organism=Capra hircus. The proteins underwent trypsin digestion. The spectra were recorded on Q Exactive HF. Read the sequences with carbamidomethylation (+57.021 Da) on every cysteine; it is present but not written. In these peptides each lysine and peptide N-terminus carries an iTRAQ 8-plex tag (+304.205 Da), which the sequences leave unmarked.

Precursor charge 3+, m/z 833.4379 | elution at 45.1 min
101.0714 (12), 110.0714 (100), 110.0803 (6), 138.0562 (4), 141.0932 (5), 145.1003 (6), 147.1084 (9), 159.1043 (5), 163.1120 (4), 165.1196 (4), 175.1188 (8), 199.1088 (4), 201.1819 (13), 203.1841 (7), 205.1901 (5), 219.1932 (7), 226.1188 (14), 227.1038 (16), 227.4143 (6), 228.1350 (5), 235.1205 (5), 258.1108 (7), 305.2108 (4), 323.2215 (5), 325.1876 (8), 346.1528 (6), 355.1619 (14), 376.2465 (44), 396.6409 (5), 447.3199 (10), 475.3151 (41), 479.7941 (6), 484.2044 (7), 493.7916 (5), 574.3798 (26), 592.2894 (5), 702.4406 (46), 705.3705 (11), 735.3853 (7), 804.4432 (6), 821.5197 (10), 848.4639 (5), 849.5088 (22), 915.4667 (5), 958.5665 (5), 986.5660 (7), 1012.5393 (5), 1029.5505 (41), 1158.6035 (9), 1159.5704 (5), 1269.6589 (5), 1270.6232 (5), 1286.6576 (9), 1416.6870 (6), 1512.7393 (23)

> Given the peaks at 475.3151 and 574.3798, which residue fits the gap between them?
The residue matching the gap of 99.0647 is valine (V), residue mass 99.0684.

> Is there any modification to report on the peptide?
No, none to report.

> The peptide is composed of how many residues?
Its length is 19 residues.

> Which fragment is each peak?
175.1188: y1 +R, 592.2894: y5, 705.3705: y6 +L, 804.4432: y7 +V, 1029.5505: y9 +PQ, 1158.6035: y10 +E, 1286.6576: y11 +Q, 1512.7393: y13 +PE, 376.2465: b1 +A, 475.3151: b2 +V, 574.3798: b3 +V, 702.4406: b4 +Q, 849.5088: b5 +F, 986.5660: b6 +H, 493.7916: b6^2, 735.3853: b10^2, 915.4667: y8-NH3, 1012.5393: y9-NH3, 447.3199: a2, 821.5197: a5, 199.1088: internal-PE-CO, 226.1188: internal-PQ, 227.1038: internal-PE, 228.1350: internal-VQ, 235.1205: internal-HP, 325.1876: internal-PQV, 355.1619: internal-PEQ, 484.2044: internal-PEQE, 101.0714: imm(Q), 110.0714: imm(H), 305.2108: cleaved tag

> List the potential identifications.
AVVQFHPEQEPQVLSCIGR
ID confidence: 99%

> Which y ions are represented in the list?
y1, y5, y6, y7, y9, y10, y11 and y13.